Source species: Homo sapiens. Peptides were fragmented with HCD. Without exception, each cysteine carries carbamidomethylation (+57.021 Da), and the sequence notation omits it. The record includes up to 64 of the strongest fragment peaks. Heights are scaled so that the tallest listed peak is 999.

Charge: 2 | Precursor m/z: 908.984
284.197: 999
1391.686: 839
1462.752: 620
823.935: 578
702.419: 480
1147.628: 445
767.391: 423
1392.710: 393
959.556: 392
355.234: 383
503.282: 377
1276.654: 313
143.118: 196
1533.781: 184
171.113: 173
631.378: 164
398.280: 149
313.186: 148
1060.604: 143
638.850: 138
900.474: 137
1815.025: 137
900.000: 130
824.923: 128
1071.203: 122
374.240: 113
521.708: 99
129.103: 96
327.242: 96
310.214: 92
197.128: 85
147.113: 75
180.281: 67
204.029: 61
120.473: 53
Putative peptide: GILAADESTGSIAKRLQS, 0.90
Monoisotopic mass: 1815.9690 Da; Bond coverage: 11 of 17; Protein match: Fructose-bisphosphate aldolase A (ALDOA, P04075); Protein positions: 29-46; Protein's organism: Homo sapiens; Measured neutral mass: 1815.953 Da; Order taken from the database: G1-I2, G10-I12, R15-S18
Ion assignments:
284.197: 999 = b3
1391.686: 839 = y13
1462.752: 620 = y14
823.935: 578 = y16^2
702.419: 480 = y6
1147.628: 445 = y11
767.391: 423 = y15^2
1392.710: 393 = ?
959.556: 392 = y9
355.234: 383 = b4
503.282: 377 = y4
1276.654: 313 = y12
143.118: 196 = a2
1533.781: 184 = y15
171.113: 173 = b2
631.378: 164 = y5
398.280: 149 = ?
313.186: 148 = ?
1060.604: 143 = y10
638.850: 138 = y12^2
900.474: 137 = p-17^2
1815.025: 137 = ?
900.000: 130 = p-18^2
824.923: 128 = ?
1071.203: 122 = ?
374.240: 113 = ?
521.708: 99 = ?
129.103: 96 = ?
327.242: 96 = ?
310.214: 92 = ?
197.128: 85 = ?
147.113: 75 = ?
180.281: 67 = ?
204.029: 61 = ?
120.473: 53 = ?